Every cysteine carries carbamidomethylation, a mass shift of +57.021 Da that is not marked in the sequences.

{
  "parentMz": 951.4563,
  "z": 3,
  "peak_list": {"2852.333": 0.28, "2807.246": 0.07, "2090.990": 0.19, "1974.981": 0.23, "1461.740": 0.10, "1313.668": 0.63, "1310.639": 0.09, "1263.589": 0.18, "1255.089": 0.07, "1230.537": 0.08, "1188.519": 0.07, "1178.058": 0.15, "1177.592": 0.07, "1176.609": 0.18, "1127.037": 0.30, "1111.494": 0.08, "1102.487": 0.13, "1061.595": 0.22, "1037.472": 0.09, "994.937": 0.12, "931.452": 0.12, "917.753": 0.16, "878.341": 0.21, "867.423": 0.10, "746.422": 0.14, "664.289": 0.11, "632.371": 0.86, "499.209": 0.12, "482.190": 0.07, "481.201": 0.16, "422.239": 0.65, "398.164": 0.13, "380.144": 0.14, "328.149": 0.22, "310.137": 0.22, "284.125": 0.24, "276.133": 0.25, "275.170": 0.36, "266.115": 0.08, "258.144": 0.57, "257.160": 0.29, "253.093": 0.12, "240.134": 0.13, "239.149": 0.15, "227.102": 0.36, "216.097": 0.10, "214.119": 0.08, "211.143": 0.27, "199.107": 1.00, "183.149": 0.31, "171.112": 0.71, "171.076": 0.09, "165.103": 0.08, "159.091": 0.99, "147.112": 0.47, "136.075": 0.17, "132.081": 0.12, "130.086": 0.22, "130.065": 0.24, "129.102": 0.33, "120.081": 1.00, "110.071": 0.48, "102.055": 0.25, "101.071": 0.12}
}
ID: unknown
Precursor neutral mass: 2851.347 Da

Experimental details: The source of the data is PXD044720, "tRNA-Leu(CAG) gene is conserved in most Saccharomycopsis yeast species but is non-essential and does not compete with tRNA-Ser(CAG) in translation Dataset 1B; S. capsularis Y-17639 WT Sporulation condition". Sample: Saccharomycopsis capsularis. Experimental condition: strain: Y-17639; genotype: wild type; material: cells; medium: YM agar; time: 24 days; condition: sporulation. Enzyme: trypsin. Instrument used: Q Exactive. Peaks come from MaxQuant's processed lists, in which most multiply charged fragments are given as 1+.